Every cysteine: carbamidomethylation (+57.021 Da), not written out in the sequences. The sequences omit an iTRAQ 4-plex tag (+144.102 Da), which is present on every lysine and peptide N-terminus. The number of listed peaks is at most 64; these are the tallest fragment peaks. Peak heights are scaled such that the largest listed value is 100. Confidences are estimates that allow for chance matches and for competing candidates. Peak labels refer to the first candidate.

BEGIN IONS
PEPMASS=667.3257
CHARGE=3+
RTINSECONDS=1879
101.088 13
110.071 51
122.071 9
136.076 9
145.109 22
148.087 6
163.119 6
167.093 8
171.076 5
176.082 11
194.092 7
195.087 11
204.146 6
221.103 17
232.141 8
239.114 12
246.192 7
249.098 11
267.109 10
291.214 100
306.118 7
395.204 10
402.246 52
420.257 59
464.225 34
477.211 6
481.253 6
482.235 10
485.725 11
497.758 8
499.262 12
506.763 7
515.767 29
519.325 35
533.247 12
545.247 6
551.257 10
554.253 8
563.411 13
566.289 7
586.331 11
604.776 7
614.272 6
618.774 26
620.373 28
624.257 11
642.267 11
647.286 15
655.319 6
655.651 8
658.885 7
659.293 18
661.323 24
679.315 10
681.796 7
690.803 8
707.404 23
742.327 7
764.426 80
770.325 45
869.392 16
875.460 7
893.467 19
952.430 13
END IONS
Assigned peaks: imm(H) at 110.071; imm(Y) at 136.076; intact tag at 145.109; a1 at 204.146; int TH-H2O at 221.103; b1 at 232.141; int TH at 239.114; int HE-H2O at 249.098; int HE at 267.109; y1 at 291.214; b2 at 395.204; y2-H2O at 402.246; y2 at 420.257; b3-H2O at 464.225; b3 at 482.235; y8-H2O 2+ at 506.763; y8 2+ at 515.767; y3 at 519.325; b8-H2O 2+ at 545.247; b8 2+ at 554.253; y9 2+ at 566.289; a4 at 614.272; b9 2+ at 618.774; y4 at 620.373; b4-H2O at 624.257; b4 at 642.267; b10 2+ at 647.286; precursor-H2O 3+ at 661.323; b11-H2O 2+ at 681.796; b11 2+ at 690.803; y5 at 707.404; a5 at 742.327; y6 at 764.426; b5 at 770.325; b6 at 869.392; y7-H2O at 875.460; y7 at 893.467; b7-H2O at 952.430
Best candidate: SYSCQVTHEGSTVEK
How sure: 99%
Modified residues: only the fixed ones; Chemical formula: C78[13C]6H134N22[15N]2O30S; Theoretical neutral mass: 1998.9560 Da; Explained intensity: 78%; Bonds covered: 14 of 14; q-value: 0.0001; Order not shown by the fragments: none

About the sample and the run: This one is from Homo sapiens. Digest: trypsin. MS2 spectra: HCD, acquired on LTQ Orbitrap.